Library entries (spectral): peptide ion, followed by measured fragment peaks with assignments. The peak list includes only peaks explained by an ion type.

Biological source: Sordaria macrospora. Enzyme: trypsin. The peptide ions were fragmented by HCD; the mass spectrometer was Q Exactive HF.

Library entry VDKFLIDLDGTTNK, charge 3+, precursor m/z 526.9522
120.081 : 269 immonium F
129.103 : 1000 y1-H2O
147.113 : 142 y1
187.108 : 91 a2
201.123 : 649 int ID-CO
215.103 : 105 b2
229.119 : 284 int ID
244.130 : 387 y2-NH3
261.157 : 608 y2
343.195 : 76 b3
362.204 : 296 y3
472.257 : 126 b4-H2O
490.266 : 140 b4
520.272 : 583 y5
603.350 : 337 b5
635.301 : 585 y6
748.386 : 113 y7
831.466 : 132 b7
863.414 : 148 y8
Estimated confidence: 0.99

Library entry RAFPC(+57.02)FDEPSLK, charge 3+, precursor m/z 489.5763
120.081 : 961 immonium F
129.103 : 117 y1-H2O
130.087 : 38 y1-NH3
147.113 : 138 y1
167.082 : 61 int PS-H2O
185.091 : 102 int PS
200.148 : 30 a2
228.145 : 164 b2
245.076 : 29 int DE
258.089 : 31 int PC(+57.02)
260.198 : 34 y2
263.101 : 48 int FD
298.174 : 38 int PSL
347.221 : 389 a3
375.214 : 1000 b3
444.283 : 322 y4
555.312 : 145 y5-H2O
573.320 : 42 y5
604.300 : 152 a5
632.297 : 216 b5
688.354 : 193 y6
835.419 : 108 y7
Estimated confidence: 0.99

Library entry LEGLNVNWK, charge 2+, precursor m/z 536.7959
84.045 : 84 immonium E-H2O
84.082 : 38 immonium K-NH3
86.097 : 1000 immonium L/I
87.056 : 21 immonium N
102.056 : 95 immonium E
129.103 : 25 y1-H2O
130.087 : 25 y1-NH3
143.119 : 31 int GL-CO
147.113 : 43 y1
159.077 : 18 int EG-CO
171.112 : 27 int GL
186.125 : 29 int NV-CO
187.072 : 23 int EG
214.120 : 31 int NV
215.140 : 452 a2
243.134 : 140 b2
285.157 : 90 int GLN
300.157 : 40 b3
328.160 : 28 int NVN
333.192 : 98 y2
384.223 : 27 int GLNV
430.209 : 32 y3-NH3
447.237 : 147 y3
528.290 : 38 p-NH3++
546.308 : 70 y4
660.341 : 38 y5
830.457 : 199 y7
959.493 : 43 y8
Estimated confidence: 0.99